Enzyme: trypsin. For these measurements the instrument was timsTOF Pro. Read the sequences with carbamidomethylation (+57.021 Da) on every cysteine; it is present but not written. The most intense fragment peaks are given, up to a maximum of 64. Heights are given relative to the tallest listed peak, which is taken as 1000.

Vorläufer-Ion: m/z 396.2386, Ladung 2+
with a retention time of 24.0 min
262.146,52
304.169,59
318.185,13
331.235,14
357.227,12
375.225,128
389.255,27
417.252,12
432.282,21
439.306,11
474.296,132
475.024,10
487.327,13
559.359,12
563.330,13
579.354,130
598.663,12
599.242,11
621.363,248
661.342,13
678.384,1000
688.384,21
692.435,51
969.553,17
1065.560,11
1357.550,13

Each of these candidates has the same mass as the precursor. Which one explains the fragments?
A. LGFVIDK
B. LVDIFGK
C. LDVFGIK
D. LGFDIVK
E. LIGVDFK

A, i.e. LGFVIDK. Count of matched b and y ions: 6 for A, 1 for B, 1 for C, 4 for D and 1 for E.

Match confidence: highly likely, 95%
Identified fragments: 375.23 is y3 | 474.30 is y4 | 621.36 is y5 | 678.38 is y6 | 318.19 is b3 | 417.25 is b4 | 389.26 is a4 | 304.17 is int GFV